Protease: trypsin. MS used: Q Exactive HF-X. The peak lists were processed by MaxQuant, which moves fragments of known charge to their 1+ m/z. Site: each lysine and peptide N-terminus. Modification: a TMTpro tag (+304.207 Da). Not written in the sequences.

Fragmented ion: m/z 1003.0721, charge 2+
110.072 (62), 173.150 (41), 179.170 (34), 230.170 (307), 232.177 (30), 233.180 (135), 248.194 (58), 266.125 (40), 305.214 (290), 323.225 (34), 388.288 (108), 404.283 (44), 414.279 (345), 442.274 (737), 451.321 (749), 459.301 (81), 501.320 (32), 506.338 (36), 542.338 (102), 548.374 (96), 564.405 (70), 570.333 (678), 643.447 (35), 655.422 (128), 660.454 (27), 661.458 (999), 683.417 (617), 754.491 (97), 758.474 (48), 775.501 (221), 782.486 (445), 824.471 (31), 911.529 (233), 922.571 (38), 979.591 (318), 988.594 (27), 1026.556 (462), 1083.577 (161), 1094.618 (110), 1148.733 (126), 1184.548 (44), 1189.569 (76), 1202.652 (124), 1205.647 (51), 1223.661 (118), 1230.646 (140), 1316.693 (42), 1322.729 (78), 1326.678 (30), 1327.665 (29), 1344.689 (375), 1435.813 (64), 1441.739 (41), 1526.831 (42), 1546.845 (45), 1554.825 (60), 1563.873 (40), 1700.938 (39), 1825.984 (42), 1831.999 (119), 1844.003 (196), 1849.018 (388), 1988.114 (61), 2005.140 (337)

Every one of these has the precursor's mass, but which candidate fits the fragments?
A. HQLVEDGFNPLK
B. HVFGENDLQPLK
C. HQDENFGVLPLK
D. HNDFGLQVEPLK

Pick A, HQLVEDGFNPLK.

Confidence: 0.99
Peak assignments: 110.072 (H immonium), 305.214 (whole tag), 414.279 (a1), 442.274 (b1), 451.321 (y1), 542.338 (a2), 564.405 (y2), 570.333 (b2), 643.447 (y3-H2O), 655.422 (a3), 661.458 (y3), 683.417 (b3), 754.491 (a4), 758.474 (y4-NH3), 775.501 (y4), 782.486 (b4), 911.529 (b5), 922.571 (y5), 979.591 (y6), 1026.556 (b6), 1083.577 (b7), 1094.618 (y7), 1202.652 (a8), 1205.647 (y8-H2O), 1223.661 (y8), 1230.646 (b8), 1316.693 (a9), 1322.729 (y9), 1326.678 (b9-H2O), 1327.665 (b9-NH3), 1344.689 (b9), 1435.813 (y10), 1441.739 (b10), 1526.831 (a11), 1546.845 (y11-NH3), 1554.825 (b11), 1563.873 (y11), 2005.140 (parent)